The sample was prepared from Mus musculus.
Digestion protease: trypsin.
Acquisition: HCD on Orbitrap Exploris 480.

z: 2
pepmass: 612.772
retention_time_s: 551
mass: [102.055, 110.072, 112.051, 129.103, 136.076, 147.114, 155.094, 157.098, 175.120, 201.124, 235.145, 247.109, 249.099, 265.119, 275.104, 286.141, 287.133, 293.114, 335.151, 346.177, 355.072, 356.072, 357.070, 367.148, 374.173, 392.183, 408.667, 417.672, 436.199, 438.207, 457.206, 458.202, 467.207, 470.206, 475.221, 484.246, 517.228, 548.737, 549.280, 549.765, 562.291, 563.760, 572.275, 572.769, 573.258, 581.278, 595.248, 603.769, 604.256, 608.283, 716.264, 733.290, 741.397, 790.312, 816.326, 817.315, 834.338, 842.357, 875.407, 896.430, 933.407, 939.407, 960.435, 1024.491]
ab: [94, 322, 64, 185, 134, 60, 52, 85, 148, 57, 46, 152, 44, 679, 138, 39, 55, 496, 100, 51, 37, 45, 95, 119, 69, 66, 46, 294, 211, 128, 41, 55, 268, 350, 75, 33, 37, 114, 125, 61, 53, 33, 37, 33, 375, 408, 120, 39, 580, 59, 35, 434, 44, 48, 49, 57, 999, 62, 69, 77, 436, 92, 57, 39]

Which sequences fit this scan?
1. VGEPSM[+15.9949]SAM[+15.9949]QR: 0.99

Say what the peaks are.
precursor-NH3++ (604.26) | y8++ (470.21) | a2 (129.10) | y1 (175.12) | y8-CH4SO++ (438.21) | E immonium (102.06) | y8 (939.41) | b2 (157.10) | y8-CH4SO (875.41) | y7 (842.36) | y5 (608.28) | precursor-H2O++ (603.77) | b3 (286.14)

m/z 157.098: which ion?
Ion: b2. m/z: 157.098. Corresponds to the first 2 residues (VG), charge 1+.

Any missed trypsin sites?
No missed sites.

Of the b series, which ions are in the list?
b2 and b3.

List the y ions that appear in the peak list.
y1, y5, y7 and y8.